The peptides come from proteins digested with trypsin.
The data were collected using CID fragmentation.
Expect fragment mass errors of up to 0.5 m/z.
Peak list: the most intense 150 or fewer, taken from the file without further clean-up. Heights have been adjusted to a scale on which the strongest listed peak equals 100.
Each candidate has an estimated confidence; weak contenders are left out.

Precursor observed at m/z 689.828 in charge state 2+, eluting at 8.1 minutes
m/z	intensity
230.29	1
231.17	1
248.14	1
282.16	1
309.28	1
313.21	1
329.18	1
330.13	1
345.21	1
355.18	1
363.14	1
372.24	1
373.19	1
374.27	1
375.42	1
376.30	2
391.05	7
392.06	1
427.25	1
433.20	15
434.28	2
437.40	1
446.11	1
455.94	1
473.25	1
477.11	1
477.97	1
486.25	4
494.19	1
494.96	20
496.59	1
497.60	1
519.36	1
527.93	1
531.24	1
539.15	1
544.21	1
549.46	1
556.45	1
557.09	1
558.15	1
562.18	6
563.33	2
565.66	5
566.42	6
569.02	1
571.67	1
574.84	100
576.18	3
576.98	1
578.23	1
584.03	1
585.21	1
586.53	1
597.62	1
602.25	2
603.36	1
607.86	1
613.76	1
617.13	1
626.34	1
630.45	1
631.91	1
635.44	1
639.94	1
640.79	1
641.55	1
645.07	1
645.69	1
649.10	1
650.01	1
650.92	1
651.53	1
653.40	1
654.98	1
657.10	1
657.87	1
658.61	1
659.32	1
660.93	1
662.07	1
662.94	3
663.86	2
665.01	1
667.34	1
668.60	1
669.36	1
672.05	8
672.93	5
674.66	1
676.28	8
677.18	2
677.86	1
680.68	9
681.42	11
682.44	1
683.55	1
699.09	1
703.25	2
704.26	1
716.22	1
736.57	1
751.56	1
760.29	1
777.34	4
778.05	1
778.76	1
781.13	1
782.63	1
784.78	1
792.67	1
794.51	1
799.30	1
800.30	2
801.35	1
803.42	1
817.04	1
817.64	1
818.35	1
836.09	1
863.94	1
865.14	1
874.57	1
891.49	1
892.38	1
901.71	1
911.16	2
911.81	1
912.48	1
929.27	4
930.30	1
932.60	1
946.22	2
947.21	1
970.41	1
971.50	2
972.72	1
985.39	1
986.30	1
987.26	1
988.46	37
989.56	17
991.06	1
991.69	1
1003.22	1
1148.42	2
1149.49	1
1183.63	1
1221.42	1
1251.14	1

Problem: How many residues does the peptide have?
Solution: A total of 10 residues.

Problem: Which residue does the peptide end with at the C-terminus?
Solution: Lysine [K].

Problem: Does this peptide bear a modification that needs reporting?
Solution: Yep: carbamidomethylation on C3 and a TMT 6/10/11-plex tag on K10.

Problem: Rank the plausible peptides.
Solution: TEC(cam)PNTNEGK(tmt) (0.99)

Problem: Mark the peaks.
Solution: 376.30 [y1]; 433.20 [y2]; 562.18 [y3]; 676.28 [y4]; 777.34 [y5]; 988.46 [y7]; 494.96 [y7(2+)]; 1148.42 [y8]; 574.84 [y8(2+)]; 391.05 [b3]; 946.22 [b8]; 565.66 [y8-18(2+)]; 929.27 [b8-17]; 680.68 [prec-18(2+)]; 392.06 [b3 isotope]; 434.28 [y2 isotope]; 563.33 [y3 isotope]; 677.18 [y4 isotope]; 930.30 [b8-17 isotope]; 947.21 [b8 isotope]; 989.56 [y7 isotope]; 1149.49 [y8 isotope]

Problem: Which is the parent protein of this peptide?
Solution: MICOS complex subunit Mic60 (Immt, Q8CAQ8, Mus musculus), residues 170 to 179.

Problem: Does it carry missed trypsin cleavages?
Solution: Count: 0.

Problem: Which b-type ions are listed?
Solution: b3 and b8.

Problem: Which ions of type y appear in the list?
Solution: y1, y2, y3, y4, y5, y7 and y8.